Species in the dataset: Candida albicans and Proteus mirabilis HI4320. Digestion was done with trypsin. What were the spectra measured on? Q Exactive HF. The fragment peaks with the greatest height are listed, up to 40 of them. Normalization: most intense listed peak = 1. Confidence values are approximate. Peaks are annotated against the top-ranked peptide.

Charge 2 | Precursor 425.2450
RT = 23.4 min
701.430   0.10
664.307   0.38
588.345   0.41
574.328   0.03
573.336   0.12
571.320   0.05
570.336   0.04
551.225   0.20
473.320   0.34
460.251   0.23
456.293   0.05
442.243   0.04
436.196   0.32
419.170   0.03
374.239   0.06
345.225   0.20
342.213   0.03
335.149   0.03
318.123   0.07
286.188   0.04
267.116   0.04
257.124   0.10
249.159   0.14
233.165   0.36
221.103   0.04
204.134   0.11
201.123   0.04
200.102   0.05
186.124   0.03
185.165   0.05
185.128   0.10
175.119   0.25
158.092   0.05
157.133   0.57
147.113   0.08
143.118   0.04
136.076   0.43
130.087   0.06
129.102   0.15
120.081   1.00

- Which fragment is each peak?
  [(147.113, "y1"), (204.134, "y2"), (374.239, "y4"), (573.336, "y6"), (129.102, "y1-H2O"), (130.087, "y1-NH3"), (186.124, "y2-H2O"), (249.159, "a2"), (136.076, "immonium Y")]

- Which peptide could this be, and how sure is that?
  YIAQGIGK
Confidence in the match: 0.98

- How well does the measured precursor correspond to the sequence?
  The calculated m/z is 425.2451, so the error is -0.2 ppm.

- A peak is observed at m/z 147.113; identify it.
  Peak m/z 147.113 -> y1: the last residue (K), charge 1+.